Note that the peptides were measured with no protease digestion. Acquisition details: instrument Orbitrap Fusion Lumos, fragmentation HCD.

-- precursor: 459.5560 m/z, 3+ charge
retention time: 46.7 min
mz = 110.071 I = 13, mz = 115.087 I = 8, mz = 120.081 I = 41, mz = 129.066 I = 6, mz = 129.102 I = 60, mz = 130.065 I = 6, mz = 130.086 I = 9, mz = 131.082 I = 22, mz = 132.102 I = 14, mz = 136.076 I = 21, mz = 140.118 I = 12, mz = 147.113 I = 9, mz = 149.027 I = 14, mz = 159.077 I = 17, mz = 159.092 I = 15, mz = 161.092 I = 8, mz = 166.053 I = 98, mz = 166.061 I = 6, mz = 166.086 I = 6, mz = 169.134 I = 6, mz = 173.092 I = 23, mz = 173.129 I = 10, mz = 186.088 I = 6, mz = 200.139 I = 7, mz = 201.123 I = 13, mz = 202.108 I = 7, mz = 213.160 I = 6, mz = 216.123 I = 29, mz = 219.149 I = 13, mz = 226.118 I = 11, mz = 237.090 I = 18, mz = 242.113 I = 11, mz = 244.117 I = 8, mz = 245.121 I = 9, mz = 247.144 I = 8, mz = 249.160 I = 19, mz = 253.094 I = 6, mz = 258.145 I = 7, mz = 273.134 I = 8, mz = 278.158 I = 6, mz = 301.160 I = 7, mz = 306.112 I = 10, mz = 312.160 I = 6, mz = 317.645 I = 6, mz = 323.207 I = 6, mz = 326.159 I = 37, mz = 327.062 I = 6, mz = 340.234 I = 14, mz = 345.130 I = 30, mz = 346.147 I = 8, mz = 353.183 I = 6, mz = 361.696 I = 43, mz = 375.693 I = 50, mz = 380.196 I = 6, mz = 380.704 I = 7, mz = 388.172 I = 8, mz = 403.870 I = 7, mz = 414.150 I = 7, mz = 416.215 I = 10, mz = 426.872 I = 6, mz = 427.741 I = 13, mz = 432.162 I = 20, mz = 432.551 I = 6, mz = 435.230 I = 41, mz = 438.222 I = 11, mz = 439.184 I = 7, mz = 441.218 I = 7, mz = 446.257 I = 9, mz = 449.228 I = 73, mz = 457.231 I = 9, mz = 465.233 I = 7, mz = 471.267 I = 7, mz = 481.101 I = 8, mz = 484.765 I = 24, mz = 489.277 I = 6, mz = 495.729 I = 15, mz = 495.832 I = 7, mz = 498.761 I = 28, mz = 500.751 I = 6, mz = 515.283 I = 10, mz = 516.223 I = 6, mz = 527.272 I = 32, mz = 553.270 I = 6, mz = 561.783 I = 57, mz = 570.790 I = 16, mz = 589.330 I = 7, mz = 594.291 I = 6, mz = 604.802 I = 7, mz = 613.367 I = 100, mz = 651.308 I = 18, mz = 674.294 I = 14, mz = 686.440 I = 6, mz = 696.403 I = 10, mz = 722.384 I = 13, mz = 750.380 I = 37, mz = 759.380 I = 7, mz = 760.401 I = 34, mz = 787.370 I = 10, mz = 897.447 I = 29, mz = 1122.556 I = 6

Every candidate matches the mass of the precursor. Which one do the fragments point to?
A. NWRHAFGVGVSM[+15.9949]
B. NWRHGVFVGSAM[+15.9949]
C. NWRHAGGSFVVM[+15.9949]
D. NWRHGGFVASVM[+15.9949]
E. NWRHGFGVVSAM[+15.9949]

B = NWRHGVFVGSAM[+15.9949]. Matched b and y fragment ions: 3 for A, 13 for B, 3 for C, 5 for D and 8 for E.

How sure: firm
Labelled peaks: imm. H (110.071), imm. F (120.081), imm. W (159.092), y1 (166.053), y2-CH4SO (173.092), y2 (237.090), a2 (273.134), y3-H2O (306.112), b5-NH3²⁺ (317.645), b5²⁺ (326.159), b6²⁺ (375.693), y5-CH4SO (416.215), precursor-CH4SO³⁺ (438.222), b7²⁺ (449.228), b3 (457.231), b8²⁺ (498.761), b9²⁺ (527.272), b10-H2O²⁺ (561.783), b10²⁺ (570.790), b4 (594.291), b5 (651.308), a6 (722.384), b6 (750.380), b7 (897.447), b10-H2O (1122.556)